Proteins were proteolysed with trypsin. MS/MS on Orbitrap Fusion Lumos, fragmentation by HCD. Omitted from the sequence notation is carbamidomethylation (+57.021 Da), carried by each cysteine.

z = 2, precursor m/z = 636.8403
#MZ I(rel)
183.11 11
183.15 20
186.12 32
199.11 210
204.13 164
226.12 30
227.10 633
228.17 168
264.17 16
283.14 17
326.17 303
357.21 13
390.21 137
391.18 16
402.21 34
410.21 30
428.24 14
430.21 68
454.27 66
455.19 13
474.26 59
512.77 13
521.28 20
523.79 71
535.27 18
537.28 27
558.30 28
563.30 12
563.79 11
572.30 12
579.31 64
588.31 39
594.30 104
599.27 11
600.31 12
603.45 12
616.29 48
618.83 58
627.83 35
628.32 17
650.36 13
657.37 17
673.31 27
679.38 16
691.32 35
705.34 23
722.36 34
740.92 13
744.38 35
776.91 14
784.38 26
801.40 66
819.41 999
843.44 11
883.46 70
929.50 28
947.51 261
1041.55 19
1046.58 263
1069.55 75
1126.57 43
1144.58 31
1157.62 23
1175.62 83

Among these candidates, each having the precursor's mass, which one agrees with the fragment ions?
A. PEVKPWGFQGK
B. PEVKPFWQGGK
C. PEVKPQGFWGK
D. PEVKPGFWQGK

PEVKPQGFWGK, listed as C. Ion matches (b and y): 17 for A, 17 for B, 22 for C and 17 for D.

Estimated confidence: 0.99
Peak annotations: y2-H2O = 186.12, a2 = 199.11, y2 = 204.13, int. PQ = 226.12, b2 = 227.10, int. VK = 228.17, int. PQG = 283.14, b3 = 326.17, int. EVK = 357.21, y3 = 390.21, int. GFW = 391.18, y7^2 = 410.21, int. PQGF = 430.21, b4 = 454.27, y8^2 = 474.26, y9^2 = 523.79, b9^2 = 535.27, y4 = 537.28, b10^2 = 563.79, y10-H2O^2 = 579.31, y10^2 = 588.31, y5 = 594.30, int. PQGFW = 616.29, prec-H2O^2 = 627.83, prec-NH3^2 = 628.32, int. PQGFWG = 673.31, b6 = 679.38, y6-NH3 = 705.34, y6 = 722.36, y7 = 819.41, b8 = 883.46, y8 = 947.51, a9 = 1041.55, y9 = 1046.58, b9 = 1069.55, b10 = 1126.57, y10-H2O = 1157.62, y10 = 1175.62